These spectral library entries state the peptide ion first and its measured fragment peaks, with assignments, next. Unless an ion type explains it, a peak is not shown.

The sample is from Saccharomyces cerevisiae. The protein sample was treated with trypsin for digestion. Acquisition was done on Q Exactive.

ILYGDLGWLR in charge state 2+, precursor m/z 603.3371
136.075,15% imm(Y)
175.119,5% y1
199.180,36% a2
227.175,14% b2
288.203,2% y2
644.388,29% y5
759.415,6% y6
816.436,36% y7
979.498,100% y8
1092.587,15% y9
Probability correct: 0.99

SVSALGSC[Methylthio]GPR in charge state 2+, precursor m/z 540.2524
185.128,1% int. AL
187.107,25% b2
256.129,10% b3-H2O
274.140,5% b3
312.168,3% y3-NH3
329.197,3% y3
345.176,4% b4
478.190,4% y4
565.222,8% y5
622.243,65% y6
735.327,40% y7
806.365,20% y8
875.381,5% y9-H2O
893.396,100% y9
Probability correct: 0.99